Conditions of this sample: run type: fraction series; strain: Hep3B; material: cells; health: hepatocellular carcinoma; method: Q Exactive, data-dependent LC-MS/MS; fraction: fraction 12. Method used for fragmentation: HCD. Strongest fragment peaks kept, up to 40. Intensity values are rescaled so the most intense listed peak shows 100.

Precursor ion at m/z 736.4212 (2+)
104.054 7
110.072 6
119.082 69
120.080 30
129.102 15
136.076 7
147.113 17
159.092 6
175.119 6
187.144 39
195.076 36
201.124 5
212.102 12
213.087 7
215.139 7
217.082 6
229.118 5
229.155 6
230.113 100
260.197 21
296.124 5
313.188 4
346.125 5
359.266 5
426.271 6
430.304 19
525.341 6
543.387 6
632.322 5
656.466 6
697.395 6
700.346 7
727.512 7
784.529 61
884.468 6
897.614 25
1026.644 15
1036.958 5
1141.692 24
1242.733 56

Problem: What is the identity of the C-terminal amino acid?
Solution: K = lysine.

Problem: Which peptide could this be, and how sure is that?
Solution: TQTDELGALLAVLK
Est. probability: 99%
Alternative assignments: none in contention

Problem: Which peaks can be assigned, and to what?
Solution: y1-H2O 129.102, y1 147.113, b2-H2O 212.102, b2-NH3 213.087, int. TD 217.082, b2 230.113, y2 260.197, int. TDE 346.125, y3 359.266, y4 430.304, y5 543.387, y6 656.466, y7 727.512, y8 784.529, y9 897.614, y11 1141.692, y12 1242.733

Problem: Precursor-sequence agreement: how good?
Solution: That is an error of -1.0 ppm, since the calculated m/z is 736.4220.

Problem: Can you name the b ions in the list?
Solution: b2.

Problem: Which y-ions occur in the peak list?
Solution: y1, y2, y3, y4, y5, y6, y7, y8, y9, y11 and y12.